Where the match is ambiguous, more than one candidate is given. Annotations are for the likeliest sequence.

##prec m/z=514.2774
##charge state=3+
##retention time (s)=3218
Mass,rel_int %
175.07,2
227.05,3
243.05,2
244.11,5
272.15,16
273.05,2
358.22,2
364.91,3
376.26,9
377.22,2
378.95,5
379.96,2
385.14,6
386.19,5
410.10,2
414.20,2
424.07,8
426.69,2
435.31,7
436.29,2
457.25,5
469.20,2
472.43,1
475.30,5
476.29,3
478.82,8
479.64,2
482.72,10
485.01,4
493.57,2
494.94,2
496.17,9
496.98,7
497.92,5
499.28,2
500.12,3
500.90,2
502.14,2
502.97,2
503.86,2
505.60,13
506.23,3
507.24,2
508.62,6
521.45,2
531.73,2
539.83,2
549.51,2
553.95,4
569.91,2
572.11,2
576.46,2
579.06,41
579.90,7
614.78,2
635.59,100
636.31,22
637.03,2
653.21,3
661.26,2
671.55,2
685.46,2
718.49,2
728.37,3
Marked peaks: y1 (376.26), y6++ (478.82), y8++ (579.06), y9++ (635.59), b3 (272.15), b4 (385.14), b5-H2O (496.17), y1 M+1 (377.22)
Candidate: DGVIEASINHEK[TMT6plex]
Estimated confidence: high, 99%
Formula: C63[13C]4H110N17[15N]O23; Calculated mass: 1539.8096 Da; Explained intensity: 49%; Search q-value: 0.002; Protein match: 26S proteasome non-ATPase regulatory subunit 3 (PSMD3, O43242); Organism: Homo sapiens; Neutral mass: 1539.810 Da; Order not shown by the fragments: D1-V3, E5-A6, S7-E11

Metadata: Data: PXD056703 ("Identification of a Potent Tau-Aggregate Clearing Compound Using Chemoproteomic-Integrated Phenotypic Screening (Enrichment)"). The sample is from Homo sapiens. Recorded for this sample: strain: SH-SY5Y; material: cell lysate; extract: streptavidin enrichment of probe-labelled proteins. The enzyme used for digestion was trypsin. The peptide ions were fragmented by CID; the mass spectrometer was Orbitrap Fusion Lumos. MS2 resolution: low (0.5 m/z tolerance).